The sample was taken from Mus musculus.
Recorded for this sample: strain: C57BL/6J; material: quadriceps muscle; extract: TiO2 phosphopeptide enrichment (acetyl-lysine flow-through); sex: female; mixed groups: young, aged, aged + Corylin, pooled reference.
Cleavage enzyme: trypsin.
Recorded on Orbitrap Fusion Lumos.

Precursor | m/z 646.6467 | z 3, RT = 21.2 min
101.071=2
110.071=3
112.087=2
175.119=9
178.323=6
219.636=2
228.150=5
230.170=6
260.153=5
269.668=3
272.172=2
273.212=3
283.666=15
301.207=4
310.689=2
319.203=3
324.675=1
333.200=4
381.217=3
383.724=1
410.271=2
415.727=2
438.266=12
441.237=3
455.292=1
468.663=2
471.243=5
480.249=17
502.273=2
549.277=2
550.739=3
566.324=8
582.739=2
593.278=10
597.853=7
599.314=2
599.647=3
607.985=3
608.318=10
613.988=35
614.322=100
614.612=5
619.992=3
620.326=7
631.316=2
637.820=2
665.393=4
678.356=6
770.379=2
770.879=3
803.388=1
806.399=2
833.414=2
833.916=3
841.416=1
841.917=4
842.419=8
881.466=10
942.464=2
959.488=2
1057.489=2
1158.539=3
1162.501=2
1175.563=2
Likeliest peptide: (tmt)-AHQVTDES(ph)LESTRR (confidence 99%)
Modified residues: a TMT 6/10/11-plex tag on the N-terminus and phosphorylation on S8 | Molecular formula: C73[13C]4H130N24[15N]O31P | Theoretical neutral mass: 1936.9207 Da | Precursor mass error: -1.2 ppm | Bonds covered: 10 of 13 | Protein match: Synaptosomal-associated protein 23 (Snap23, O09044) | Residues: 13-26 | Taxon: Mus musculus | Observed mass: 1936.918 Da | Order not fixed by the main ion series: E7-S8, S11-R13
What each peak is: y1+ at 175.12 | y4++ at 260.15 | y5++ at 324.68 | y6++ at 381.22 | b1+ at 301.21 | b2+ at 438.27 | b2++ at 219.64 | b3+ at 566.32 | b3++ at 283.67 | b4+ at 665.39 | b4++ at 333.20 | b5++ at 383.72 | b6+ at 881.47 | b6++ at 441.24 | y4-NH3+ at 502.27 | y5-NH3+ at 631.32 | y7-H3PO4++ at 415.73 | y8-H3PO4+ at 959.49 | y8-H3PO4++ at 480.25 | y10-H3PO4+ at 1175.56 | y11-H3PO4++ at 637.82 | y13-H3PO4++ at 770.38 | a1+ at 273.21 | a2+ at 410.27 | precursor-H3PO4+++ at 613.99 | imm. Q at 101.07 | imm. H at 110.07 | imm. R-NH3 at 112.09 | intact tag at 230.17